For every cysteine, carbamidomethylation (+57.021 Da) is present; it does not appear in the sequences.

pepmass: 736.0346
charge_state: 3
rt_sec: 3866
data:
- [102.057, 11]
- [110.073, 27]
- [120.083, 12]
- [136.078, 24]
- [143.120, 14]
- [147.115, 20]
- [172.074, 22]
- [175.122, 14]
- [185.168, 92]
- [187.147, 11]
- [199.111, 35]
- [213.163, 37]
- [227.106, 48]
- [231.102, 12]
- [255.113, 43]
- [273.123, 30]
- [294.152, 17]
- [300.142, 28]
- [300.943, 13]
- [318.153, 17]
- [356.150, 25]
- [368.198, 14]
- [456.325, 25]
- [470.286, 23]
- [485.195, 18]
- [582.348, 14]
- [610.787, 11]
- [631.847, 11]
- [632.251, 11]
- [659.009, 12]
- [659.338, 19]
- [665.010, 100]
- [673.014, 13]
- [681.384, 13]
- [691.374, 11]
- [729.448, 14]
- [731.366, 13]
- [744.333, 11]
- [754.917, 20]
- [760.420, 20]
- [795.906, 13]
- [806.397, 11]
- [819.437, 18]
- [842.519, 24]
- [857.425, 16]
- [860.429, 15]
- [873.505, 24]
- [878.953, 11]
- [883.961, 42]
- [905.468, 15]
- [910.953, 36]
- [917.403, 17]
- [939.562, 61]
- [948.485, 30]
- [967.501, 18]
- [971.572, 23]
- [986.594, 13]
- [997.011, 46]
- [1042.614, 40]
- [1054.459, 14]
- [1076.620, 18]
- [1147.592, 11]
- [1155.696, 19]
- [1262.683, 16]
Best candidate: NGTLTEESVQEIVDHFIM(ox)K, probability 0.90
Mods: oxidation on M18
Molecular formula: C95H152N24O34S
Calculated monoisotopic mass: 2205.0623 Da
Explained intensity: 23%
Bonds covered: 11 of 18
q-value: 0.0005
Residues whose order the peaks leave open: N1-G2, E7-Q10, E11-I12, H15-I17
What each peak is: {"y1": 147.115, "y2": 294.152, "y5": 691.374, "y6": 806.397, "y7": 905.468, "y9": 1147.592, "y13++": 795.906, "y14++": 860.429, "y15++": 910.953, "y16++": 967.501, "b2": 172.074, "b3": 273.123, "y15-CH4SO++": 878.953, "b3-H2O": 255.113, "b4-H2O": 368.198, "imm(E)": 102.057, "imm(H)": 110.073, "imm(F)": 120.083}
Another precursor seems to contribute: QSERNEIYAELIEELLEK/3 at m/z 736.06, with b6 744.333, y6 760.420, b7 857.425, y7 873.505, y8 986.594

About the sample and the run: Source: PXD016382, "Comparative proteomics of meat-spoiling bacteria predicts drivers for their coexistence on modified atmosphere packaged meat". Sample conditions: material: bacterial cells; medium: meat simulation medium; time: exponential growth phase. Digestion: trypsin. Setup: Q Exactive HF-X, HCD.